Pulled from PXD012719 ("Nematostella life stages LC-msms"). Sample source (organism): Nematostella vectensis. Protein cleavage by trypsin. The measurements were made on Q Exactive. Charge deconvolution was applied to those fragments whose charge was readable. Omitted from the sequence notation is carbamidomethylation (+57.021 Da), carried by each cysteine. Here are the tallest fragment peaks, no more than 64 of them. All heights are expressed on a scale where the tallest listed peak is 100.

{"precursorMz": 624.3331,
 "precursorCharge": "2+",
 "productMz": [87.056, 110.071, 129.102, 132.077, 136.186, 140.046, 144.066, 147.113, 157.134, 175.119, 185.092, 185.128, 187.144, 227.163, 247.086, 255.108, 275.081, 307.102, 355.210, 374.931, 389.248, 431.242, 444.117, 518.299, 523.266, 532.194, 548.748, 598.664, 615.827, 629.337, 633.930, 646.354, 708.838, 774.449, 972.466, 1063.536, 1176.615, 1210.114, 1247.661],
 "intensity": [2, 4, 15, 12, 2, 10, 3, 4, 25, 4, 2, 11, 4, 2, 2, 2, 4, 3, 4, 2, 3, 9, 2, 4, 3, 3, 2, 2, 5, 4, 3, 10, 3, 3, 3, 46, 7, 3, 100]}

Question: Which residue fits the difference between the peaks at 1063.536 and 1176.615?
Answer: The observed gap, 113.079, agrees with the residue mass of leucine or isoleucine (L/I), 113.084.

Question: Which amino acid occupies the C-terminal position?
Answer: Arginine, R.

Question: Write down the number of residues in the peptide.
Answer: Its length is 11 residues.

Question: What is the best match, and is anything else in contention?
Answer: ALSDSKQEITR - 99%

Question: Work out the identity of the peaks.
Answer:
157.134: a2
175.119: y1
185.128: b2
389.248: y3
431.242: y7^2
518.299: y4
523.266: y9-H2O^2
615.827: parent-NH3^2
629.337: y5-NH3
646.354: y5
774.449: y6
1063.536: y9
1176.615: y10
1247.661: parent

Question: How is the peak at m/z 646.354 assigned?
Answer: The ion y5 gives the peak at m/z 646.354; it corresponds to the last 5 residues (QEITR), charge 1+.

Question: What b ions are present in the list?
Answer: b2.

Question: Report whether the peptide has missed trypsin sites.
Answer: The missed-cleavage count is 1, with no cut after K6.

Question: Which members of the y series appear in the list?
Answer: y1, y3, y4, y5, y6, y7, y9 and y10.